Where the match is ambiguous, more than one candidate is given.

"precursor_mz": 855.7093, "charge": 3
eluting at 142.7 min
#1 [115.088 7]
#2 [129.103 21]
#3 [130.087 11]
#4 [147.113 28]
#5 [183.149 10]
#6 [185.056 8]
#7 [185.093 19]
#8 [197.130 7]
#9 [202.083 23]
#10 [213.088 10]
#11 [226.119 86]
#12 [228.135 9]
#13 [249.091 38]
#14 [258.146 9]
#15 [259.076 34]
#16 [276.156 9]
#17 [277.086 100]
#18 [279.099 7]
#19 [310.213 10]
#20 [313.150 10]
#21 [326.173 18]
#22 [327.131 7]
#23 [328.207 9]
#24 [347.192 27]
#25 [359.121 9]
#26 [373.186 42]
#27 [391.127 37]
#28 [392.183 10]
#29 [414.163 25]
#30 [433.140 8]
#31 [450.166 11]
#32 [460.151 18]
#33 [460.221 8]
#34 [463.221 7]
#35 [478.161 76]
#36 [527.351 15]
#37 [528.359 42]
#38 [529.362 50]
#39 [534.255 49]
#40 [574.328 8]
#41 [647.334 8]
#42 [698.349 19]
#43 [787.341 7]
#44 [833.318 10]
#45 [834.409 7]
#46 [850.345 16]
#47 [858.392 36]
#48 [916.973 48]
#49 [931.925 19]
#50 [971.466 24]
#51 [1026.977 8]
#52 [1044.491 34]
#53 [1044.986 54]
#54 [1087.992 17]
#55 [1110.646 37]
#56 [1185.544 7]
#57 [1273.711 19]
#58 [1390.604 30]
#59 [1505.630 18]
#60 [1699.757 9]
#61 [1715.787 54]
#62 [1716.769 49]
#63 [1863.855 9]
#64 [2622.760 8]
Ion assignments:
y1 +K	147.113
y2 +E	276.156
y3 +A	347.192
y5 +NL	574.328
y7 +ME	834.409
y8 +H	971.466
y12	1390.604
y13 +D	1505.630
y15 +PI	1715.787
y15++	858.392
y16++ +F	931.925
y18++ +PQ	1044.491
y19++ +S	1087.992
b2 +M(+15.99)E	277.086
b3 +N	391.127
b4 +S	478.161
b7 +PQF	850.345
y1-H2O	129.103
y1-NH3	130.087
y2-H2O	258.146
b2-CH4SO	213.088
b2-H2O	259.076
b3-CH4SO	327.131
b4-CH4SO	414.163
b4-H2O	460.151
b7-NH3	833.318
a2	249.091
a4	450.166
SP internal	185.093
NS internal	202.083
PQ internal	226.119
NL internal	228.135
SPQ internal	313.150
PID internal	326.173
PQF internal	373.186
SPQF internal	460.221
PQFPID internal	698.349
y18++ iso1	1044.986
Hits:
1) M(+15.99)ENSPQFPIDGC(+57.02)TTHMENLAEK (99%)
Theoretical neutral mass: 2564.0982 Da
Error: +3.1 ppm
Bonds covered: 13 of 21
Protein match: Metal transporter CNNM4 (CNNM4, Q6P4Q7)
Residues: 725-746

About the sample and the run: Sample source (organism): Homo sapiens. Experimental condition: strain: HEK293T; material: cells; method: Q Exactive, data-dependent MS/MS. The protease here was trypsin. Fragmentation method: HCD.